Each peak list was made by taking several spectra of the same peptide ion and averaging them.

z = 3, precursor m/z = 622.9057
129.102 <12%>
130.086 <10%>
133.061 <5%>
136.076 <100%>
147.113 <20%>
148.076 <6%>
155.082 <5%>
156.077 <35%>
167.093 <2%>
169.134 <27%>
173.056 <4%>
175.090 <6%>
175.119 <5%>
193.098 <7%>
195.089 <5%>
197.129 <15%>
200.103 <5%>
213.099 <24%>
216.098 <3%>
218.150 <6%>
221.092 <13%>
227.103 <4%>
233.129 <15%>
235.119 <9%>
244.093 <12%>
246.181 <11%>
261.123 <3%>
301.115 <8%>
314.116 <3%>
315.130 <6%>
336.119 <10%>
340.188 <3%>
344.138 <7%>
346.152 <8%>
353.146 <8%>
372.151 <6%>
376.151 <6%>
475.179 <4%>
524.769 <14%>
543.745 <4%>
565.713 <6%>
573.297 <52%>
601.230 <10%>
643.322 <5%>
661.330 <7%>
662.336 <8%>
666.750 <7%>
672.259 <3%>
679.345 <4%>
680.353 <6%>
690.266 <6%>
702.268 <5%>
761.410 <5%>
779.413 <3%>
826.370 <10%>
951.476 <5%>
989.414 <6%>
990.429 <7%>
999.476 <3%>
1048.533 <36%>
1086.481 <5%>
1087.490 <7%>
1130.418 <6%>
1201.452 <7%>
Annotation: y1 +H (156.077), y2 +G (213.099), y3 +M (344.138), y4 +M (475.179), y6 +SQ (690.266), y10 (1130.418), y10²⁺ (565.713), y11 +A (1201.452), y11²⁺ (601.230), y12²⁺ +M (666.750), y13²⁺ +A (702.268), b2 +YG (221.092), b3 +D (336.119), y2-H2O (195.089), y6-H2O (672.259), a2 (193.098), GDQ internal (301.115), DQA internal (315.130), GDQA internal (372.151), immonium Y (136.076)
Rank 1: YGDQAMAGMDHSQMMGH, probability 0.99
Molecular formula: C74H111N23O26S4; Share of listed intensity explained: 41%; Backbone bonds with an ion: 11 of 16; From protein: Multicopper oxidase CueO (cueO, P36649); Location: 371-387; Taxon: Escherichia coli; Order taken from the database: Y1-G2, G8-H11, S12-Q13

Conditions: Material from Escherichia coli was analysed. The fragmentation method was HCD.